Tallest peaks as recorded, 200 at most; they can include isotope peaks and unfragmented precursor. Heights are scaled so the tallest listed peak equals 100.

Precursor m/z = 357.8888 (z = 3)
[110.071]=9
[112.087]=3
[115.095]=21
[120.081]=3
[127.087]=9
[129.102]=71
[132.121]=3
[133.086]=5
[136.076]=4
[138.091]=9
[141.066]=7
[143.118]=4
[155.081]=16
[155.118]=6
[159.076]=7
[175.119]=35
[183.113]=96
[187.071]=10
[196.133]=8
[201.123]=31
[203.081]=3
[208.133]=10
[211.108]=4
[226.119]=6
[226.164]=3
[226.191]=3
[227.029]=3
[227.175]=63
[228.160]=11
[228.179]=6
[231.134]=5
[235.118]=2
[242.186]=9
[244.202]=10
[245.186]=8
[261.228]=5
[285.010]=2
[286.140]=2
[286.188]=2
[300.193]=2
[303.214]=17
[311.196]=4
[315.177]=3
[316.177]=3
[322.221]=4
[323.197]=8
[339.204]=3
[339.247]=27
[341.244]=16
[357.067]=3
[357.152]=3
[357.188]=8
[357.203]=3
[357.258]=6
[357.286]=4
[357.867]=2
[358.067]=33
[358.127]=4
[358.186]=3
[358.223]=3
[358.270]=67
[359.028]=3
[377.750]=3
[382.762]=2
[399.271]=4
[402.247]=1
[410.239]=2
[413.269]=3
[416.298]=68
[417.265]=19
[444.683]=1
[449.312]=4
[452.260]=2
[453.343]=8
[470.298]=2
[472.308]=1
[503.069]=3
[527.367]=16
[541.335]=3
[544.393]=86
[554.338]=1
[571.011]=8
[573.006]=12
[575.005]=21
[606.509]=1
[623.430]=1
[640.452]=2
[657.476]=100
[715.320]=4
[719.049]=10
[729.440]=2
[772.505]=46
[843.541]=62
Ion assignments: {"175.119": "y(1) +R", "303.214": "y(2) +K", "416.298": "y(3) +I", "544.393": "y(4) +K", "657.476": "y(5) +L", "772.505": "y(6) +D", "843.541": "y(7) +A", "286.188": "y(2)-NH3", "399.271": "y(3)-NH3", "527.367": "y(4)-NH3", "640.452": "y(5)-NH3", "377.750": "y(6)-H2O^2", "413.269": "y(7)-H2O^2", "211.108": "b(2)-H2O", "201.123": "a(2)", "159.076": "int. AD-CO", "187.071": "int. AD", "242.186": "int. LK", "286.140": "int. VAD", "470.298": "int. DLKI", "112.087": "immonium R-NH3"}
Candidate peptides:
1. EVADLKIKR | 0.99
Formula: C47H86N14O14
Monoisotopic mass: 1070.6448 Da
Matched intensity: 41%
Backbone bonds with an ion: 7 of 8
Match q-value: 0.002
Protein match: Activating signal cointegrator 1 complex subunit 3 (ASCC3, Q8N3C0)
Position in protein: 25-33
Protein's organism: Homo sapiens
Measured neutral mass: 1070.645 Da
Residues the ladder does not order: E1-V2

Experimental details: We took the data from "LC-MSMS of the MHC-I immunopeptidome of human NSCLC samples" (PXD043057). This one is from Homo sapiens. There was no protease digestion in this experiment. Instrument | orbitrap.